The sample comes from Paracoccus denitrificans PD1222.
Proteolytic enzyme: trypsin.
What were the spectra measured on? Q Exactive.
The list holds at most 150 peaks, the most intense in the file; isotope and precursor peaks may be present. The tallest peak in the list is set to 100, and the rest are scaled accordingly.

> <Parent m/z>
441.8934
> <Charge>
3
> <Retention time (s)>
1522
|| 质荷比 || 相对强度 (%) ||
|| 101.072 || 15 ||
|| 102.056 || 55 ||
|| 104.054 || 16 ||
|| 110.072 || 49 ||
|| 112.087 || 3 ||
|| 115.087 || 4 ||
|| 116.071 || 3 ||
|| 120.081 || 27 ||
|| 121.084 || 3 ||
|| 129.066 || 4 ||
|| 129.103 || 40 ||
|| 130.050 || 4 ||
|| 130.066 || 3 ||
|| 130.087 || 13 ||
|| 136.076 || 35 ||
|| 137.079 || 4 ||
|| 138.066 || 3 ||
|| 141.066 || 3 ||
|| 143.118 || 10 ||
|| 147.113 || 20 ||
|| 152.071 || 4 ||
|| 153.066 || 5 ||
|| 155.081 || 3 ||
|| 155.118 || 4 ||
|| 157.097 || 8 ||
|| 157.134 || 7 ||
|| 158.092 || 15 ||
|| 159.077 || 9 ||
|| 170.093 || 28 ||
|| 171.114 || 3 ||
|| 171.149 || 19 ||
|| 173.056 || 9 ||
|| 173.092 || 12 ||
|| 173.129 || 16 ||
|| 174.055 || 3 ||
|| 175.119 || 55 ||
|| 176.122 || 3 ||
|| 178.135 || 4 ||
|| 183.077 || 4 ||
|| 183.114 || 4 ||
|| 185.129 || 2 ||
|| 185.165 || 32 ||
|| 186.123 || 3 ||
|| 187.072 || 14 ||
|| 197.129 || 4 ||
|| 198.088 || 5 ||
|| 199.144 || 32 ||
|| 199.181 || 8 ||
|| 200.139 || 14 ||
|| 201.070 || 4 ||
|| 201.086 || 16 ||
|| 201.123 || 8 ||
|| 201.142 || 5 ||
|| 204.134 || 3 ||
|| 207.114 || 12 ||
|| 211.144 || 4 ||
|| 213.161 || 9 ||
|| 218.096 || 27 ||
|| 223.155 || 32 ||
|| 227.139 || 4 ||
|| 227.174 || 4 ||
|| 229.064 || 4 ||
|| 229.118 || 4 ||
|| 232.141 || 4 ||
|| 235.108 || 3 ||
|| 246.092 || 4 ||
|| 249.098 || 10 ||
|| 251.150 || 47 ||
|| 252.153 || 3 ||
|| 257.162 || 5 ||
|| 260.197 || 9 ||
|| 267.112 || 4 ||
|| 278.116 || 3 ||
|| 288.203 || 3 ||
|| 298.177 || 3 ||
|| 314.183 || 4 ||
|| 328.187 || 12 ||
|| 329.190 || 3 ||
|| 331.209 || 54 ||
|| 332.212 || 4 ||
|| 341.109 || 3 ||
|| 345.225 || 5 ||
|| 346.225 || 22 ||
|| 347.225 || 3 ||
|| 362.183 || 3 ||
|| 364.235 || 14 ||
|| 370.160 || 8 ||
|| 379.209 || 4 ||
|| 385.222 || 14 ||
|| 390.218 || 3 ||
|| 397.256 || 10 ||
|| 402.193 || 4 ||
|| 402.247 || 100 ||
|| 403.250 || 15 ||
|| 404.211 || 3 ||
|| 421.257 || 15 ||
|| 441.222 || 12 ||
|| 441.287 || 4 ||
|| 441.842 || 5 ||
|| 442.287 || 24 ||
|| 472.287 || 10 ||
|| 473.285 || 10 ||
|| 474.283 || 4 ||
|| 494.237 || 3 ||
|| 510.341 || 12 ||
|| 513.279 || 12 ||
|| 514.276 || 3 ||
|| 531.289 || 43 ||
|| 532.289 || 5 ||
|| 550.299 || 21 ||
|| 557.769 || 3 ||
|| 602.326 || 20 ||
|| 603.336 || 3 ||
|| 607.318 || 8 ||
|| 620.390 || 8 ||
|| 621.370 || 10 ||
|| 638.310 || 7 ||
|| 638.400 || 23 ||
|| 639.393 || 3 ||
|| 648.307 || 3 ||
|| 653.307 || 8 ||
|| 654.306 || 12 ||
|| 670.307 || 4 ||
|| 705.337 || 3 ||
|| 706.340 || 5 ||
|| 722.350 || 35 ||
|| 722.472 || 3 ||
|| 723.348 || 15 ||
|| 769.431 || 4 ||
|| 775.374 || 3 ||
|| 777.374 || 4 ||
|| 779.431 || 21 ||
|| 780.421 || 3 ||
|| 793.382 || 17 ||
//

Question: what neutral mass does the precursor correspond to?
It is 1322.658 Da, since (m/z − 1.00728) × 3 gives that value.

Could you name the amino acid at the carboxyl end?
That is arginine (R).

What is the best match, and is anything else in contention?
HILGEGDAEAGVR (prob. 99%)

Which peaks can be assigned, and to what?
101.07 int AG-CO | 102.06 imm E | 110.07 imm H | 112.09 imm R-NH3 | 129.07 int AG | 129.10 int GV-CO | 143.12 int LG-CO | 157.10 int GV | 158.09 y1-NH3 | 159.08 int GE-CO | 171.11 int LG | 173.06 int GD | 173.09 int AE-CO | 175.12 y1 | 176.12 y1 iso1 | 183.08 int AE-H2O | 187.07 int GE | 199.18 int IL-CO | 201.09 int AE | 223.16 a2 | 227.17 int IL | 251.15 b2 | 252.15 b2 iso1 | 257.16 y2-NH3 | 314.18 y3-NH3 | 331.21 y3 | 332.21 y3 iso1 | 346.23 b3-H2O | 347.23 b3-H2O iso1 | 364.24 b3 | 385.22 y4-NH3 | 402.25 y4 | 403.25 y4 iso1 | 421.26 b4 | 513.28 y5-H2O | 531.29 y5 | 532.29 y5 iso1 | 550.30 b5 | 602.33 y6 | 607.32 b6 | 722.35 b7 | 723.35 b7 iso1 | 775.37 b8-H2O | 793.38 b8